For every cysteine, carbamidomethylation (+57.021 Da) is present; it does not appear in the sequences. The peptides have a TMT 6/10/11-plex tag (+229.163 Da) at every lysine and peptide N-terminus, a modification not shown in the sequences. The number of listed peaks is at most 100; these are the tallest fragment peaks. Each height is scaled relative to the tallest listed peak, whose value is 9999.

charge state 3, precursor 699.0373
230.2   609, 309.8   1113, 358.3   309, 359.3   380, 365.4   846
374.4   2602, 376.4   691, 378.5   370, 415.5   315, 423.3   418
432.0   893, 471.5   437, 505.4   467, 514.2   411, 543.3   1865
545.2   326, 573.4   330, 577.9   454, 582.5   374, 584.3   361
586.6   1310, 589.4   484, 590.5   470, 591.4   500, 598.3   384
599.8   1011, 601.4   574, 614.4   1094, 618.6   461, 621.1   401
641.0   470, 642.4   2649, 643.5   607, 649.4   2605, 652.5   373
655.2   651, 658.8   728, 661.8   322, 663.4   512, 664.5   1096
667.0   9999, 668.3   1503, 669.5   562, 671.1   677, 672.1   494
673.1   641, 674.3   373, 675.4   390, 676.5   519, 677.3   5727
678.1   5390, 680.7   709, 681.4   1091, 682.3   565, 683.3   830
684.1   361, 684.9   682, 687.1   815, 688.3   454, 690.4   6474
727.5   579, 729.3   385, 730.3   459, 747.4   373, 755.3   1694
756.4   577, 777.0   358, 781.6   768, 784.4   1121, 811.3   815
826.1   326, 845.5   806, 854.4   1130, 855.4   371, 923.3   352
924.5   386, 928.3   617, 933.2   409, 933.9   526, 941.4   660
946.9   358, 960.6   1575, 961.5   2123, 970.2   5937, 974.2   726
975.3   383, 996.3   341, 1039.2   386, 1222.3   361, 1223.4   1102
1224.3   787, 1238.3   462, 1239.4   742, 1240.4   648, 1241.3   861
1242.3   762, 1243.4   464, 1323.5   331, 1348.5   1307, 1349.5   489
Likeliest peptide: GQQVIVSYEDESSLRR
Assignment confidence: almost certain
Modifications: only the fixed ones
Chemical formula: C86[13C]4H148N25[15N]O31
Mass error: -0.4 ppm
Intensity explained: 22%
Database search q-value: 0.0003
Precursor neutral mass: 2094.090 Da
Fragment ions: y5++ 309.8, y6++ 374.4, y7++ 432.0, b3 543.3, y9++ 577.9, b4 642.4, b4 M+1 643.5, y6-H2O 729.3, y6 747.4, b5 755.3, b5 M+1 756.4, y13++ 777.0, b6 854.4, b6 M+1 855.4, b7 941.4, b15++ 960.6, y10-H2O 1223.4, y10-H2O M+1 1224.3, y10 1241.3, y10 M+1 1242.3, b10 1348.5, b10 M+1 1349.5

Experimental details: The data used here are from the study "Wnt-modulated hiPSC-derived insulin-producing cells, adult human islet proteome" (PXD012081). This one is from Homo sapiens. Experimental condition: run type: fraction series; material: hiPSC-derived pancreatic endocrine cells and adult pancreatic islets (mixed in TMT pool); extract: basic pH reversed-phase peptide fraction. Cleavage enzyme: trypsin. MS/MS on Orbitrap Fusion, fragmentation by CID. MS2 resolution: low (0.5 m/z tolerance).